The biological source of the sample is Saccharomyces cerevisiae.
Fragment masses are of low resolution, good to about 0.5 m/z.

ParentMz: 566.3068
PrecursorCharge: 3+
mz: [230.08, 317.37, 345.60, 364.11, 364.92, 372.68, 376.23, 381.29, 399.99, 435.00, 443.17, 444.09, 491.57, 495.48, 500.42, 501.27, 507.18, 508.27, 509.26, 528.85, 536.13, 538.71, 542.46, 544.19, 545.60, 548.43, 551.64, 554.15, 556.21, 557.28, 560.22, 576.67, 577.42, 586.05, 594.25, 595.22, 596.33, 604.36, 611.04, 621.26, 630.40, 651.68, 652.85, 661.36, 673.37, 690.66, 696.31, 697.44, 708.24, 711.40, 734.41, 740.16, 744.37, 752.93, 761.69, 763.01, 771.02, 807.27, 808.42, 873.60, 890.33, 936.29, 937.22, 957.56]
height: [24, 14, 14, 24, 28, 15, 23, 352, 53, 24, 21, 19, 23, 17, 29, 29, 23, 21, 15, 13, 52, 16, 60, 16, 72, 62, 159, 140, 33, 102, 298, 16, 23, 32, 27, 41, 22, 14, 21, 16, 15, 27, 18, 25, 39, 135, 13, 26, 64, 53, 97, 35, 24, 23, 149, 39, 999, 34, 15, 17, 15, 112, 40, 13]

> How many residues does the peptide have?
12 residues in total.

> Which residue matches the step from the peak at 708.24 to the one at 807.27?
Subtraction gives 99.03, which matches the residue mass of valine (V) (99.07).

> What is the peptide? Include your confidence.
(+229.16)-SC(+57.02)SGSVEAGK(+229.16)TR
Probability correct: 99%
Lower-ranked matches: none

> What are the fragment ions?
y5²⁺ (381.29), precursor-H2O³⁺ (560.22), b11²⁺ or y5 (761.69), y11²⁺ or y4 (690.66), b7 (936.29), b5 (708.24), b10²⁺ (711.40), a3 (536.13), b7+i (937.22), y4-NH3 (673.37), b6 (807.27), y5-NH3 (744.37), y10²⁺ (611.04), b6+i (808.42)

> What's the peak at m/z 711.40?
The identity of the m/z 711.40 peak is b10²⁺: the first 10 residues (SCSGSVEAGK), charge 2+.